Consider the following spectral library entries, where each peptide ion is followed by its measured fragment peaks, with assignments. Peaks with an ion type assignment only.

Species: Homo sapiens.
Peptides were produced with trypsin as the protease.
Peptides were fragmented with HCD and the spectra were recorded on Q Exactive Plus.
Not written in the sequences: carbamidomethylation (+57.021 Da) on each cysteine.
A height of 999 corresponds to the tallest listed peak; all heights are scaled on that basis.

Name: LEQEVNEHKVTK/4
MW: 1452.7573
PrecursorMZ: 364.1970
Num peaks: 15
129.103 999 y1-H2O
130.087 330 y1-NH3
147.113 380 y1
215.139 130 a2
230.150 72 y2-H2O
243.132 74 b2
248.161 79 y2
306.696 53 y5²⁺
347.227 75 y3
362.211 66 y6-H2O²⁺
371.193 41 b3
419.725 70 y7-NH3²⁺
428.237 77 y7²⁺
475.324 43 y4
612.383 35 y5
Probability correct: 99%

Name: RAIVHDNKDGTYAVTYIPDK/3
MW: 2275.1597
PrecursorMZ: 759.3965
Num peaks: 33
129.103 394 y1-H2O
130.087 186 y1-NH3
136.076 220 imm. Y
147.113 368 y1
171.113 102 int(AV)
185.092 89 int(PD-CO)
213.087 178 int(PD)
262.140 212 y2
265.119 47 int(TY)
341.182 91 y3-H2O
341.230 84 b3
346.696 69 b6²⁺
359.193 999 y3
403.718 53 b7²⁺
412.303 70 a4
440.299 186 b4
459.255 69 b8-NH3²⁺
467.765 62 b8²⁺
472.279 73 y4
516.275 63 b9-H2O²⁺
525.279 69 b9²⁺
577.358 136 b5
595.303 47 b11-H2O²⁺
685.846 54 b12²⁺
692.386 225 b6
721.362 97 b13²⁺
736.386 72 y6
770.897 61 b14²⁺
806.426 71 b7
812.418 87 b15-H2O²⁺
821.421 69 b15²⁺
893.951 58 b16-H2O²⁺
902.955 59 b16²⁺
Probability correct: 99%